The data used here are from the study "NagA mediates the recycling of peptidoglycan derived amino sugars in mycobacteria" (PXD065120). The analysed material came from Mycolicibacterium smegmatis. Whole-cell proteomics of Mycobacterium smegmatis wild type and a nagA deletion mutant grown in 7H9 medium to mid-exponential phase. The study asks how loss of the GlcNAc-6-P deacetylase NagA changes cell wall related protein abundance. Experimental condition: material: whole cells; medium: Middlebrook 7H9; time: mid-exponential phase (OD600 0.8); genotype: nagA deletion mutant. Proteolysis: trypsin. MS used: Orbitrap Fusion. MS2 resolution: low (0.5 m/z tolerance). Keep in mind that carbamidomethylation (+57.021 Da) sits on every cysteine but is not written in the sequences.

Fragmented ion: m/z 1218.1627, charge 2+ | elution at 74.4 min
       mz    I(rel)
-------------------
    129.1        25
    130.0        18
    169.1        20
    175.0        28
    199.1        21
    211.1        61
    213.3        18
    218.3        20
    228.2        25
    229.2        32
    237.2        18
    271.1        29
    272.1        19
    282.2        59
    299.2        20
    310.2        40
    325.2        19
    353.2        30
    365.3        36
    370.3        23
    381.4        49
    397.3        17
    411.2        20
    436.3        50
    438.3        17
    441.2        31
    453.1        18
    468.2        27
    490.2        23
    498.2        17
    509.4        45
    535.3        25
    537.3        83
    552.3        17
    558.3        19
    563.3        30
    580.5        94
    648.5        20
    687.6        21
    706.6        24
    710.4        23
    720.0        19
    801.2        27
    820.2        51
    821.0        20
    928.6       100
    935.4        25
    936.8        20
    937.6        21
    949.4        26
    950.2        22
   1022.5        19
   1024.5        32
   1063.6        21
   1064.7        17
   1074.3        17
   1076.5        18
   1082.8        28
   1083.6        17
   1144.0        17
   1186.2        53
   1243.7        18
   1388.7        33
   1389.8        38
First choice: AKAPLVPGTPDPVKDADEVVAFAK
Assignment confidence: 0.90
Monoisotopic mass: 2434.3108 Da
Error: +0.0 ppm
Intensity explained: 29%
Cleavages seen: 10 of 23
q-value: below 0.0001
Taxon: Mycolicibacterium smegmatis
Measured neutral mass: 2434.311 Da
Order taken from the database: A1-A3, P4-V6, P7-T9, P10-D11, P12-V13, K14-D15, A16-V19, A23-K24
Ions assigned:
| m/z | ion |
|---|---|
| 218.3 | y(2) |
| 365.3 | y(3) |
| 436.3 | y(4) |
| 535.3 | y(5) |
| 949.4 | y(9) |
| 1388.7 | y(13) |
| 801.2 | y(15)++ |
| 928.6 | y(18)++ |
| 271.1 | b(3) |
| 580.5 | b(6) |
| 1243.7 | b(13) |
| 129.1 | y(1)-H2O |
| 563.3 | b(6)-NH3 |
| 552.3 | a(6) |
| 706.6 | a(8) |